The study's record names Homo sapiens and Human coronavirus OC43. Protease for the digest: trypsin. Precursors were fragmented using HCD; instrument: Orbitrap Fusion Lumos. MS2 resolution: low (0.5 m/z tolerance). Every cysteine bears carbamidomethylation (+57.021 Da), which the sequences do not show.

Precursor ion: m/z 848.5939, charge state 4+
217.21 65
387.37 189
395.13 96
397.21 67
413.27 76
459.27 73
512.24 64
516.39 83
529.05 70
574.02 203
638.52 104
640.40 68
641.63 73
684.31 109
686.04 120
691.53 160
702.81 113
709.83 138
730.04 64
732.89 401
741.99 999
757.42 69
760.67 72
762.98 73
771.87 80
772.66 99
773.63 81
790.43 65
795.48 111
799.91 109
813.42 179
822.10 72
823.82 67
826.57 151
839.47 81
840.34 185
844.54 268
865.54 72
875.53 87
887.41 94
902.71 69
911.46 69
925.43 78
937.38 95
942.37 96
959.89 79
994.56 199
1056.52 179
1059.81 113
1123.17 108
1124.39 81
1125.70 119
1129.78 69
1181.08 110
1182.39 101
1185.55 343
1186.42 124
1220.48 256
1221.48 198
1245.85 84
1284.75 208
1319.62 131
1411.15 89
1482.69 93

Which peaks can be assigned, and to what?
387.37 is b6^2 | 459.27 is y4 | 512.24 is b4-NH3 | 516.39 is b8^2 | 529.05 is b4 | 574.02 is b9^2 | 638.52 is b10^2 | 640.40 is b5-H2O | 702.81 is b11^2 | 772.66 is y13^2 | 822.10 is y14^2 | 875.53 is b14^2 | 887.41 is b22^3 | 937.38 is y16^2 | 994.56 is y17^2 | 1181.08 is y20^2 | 1220.48 is y10 | 1221.48 is y10+i | 1245.85 is y21^2 | 1319.62 is y11

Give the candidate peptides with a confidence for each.
REDKEDEEDEEDDDVSHVDEEDCLGVQR - 99%

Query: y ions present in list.
y4, y10, y11, y13, y14, y16, y17, y20 and y21.

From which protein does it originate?
Peroxisomal membrane protein PEX14 (PEX14, O75381, Homo sapiens), residues 320 to 347.

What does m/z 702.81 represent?
m/z 702.81 is identified as b11^2, representing the first 11 residues (REDKEDEEDEE), charge 2+.

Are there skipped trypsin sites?
Missed sites: 2, after R1 and K4.